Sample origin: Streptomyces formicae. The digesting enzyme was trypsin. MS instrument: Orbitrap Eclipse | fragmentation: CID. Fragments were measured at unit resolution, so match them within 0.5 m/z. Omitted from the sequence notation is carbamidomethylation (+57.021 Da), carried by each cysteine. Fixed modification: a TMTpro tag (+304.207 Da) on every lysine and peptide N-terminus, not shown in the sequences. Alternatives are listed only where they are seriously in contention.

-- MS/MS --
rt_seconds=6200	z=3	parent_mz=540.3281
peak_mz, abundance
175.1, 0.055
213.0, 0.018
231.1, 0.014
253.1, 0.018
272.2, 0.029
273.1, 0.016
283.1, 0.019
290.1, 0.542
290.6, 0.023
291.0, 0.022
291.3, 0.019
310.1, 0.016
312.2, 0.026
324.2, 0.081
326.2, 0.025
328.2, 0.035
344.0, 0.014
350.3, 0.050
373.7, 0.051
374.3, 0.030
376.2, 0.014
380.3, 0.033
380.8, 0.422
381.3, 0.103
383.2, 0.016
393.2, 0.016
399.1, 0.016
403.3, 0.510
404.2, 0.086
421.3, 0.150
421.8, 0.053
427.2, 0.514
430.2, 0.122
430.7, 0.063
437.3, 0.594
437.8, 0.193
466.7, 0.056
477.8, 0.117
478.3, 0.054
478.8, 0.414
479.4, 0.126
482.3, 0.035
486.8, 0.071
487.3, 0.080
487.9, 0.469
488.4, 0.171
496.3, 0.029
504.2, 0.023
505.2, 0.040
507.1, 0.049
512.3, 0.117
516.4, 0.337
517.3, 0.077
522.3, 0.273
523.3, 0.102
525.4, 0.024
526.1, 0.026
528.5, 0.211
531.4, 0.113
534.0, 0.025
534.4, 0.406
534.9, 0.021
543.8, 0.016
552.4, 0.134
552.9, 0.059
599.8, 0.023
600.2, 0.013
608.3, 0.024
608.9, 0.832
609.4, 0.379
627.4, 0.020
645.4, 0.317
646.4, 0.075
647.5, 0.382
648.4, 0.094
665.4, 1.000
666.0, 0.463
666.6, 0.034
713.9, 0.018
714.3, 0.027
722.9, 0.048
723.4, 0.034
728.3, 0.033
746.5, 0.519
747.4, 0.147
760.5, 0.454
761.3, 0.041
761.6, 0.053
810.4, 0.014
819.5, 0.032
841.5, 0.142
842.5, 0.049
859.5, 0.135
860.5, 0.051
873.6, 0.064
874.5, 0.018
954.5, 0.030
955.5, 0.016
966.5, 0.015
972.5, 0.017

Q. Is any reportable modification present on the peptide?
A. No, nothing to report.

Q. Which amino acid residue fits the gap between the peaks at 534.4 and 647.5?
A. A residue mass of 113.1, that of leucine or isoleucine (L/I), matches the observed gap of 113.1.

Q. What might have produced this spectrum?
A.
1. ASALLLTELLDR (firm)

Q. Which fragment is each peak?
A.
175.1  y1 +R
290.1  y2 +D
403.3  y3 +L
516.4  y4 +L
645.4  y5 +E
746.5  y6 +T
859.5  y7 +L
430.2  y7(2+)
534.4  b3 +ASA
647.5  b4 +L
760.5  b5 +L
873.6  b6 +L
437.3  b6(2+)
487.9  b7(2+) +T
552.4  b8(2+) +E
608.9  b9(2+) +L
665.4  b10(2+) +L
272.2  y2-18
627.4  y5-18
841.5  y7-18
421.3  y7-18(2+)
477.8  y8-18(2+)
478.8  b7-18(2+)
404.2  y3 M+1
517.3  y4 M+1
646.4  y5 M+1
648.4  b4 M+1
747.4  y6 M+1
860.5  y7 M+1
874.5  b6 M+1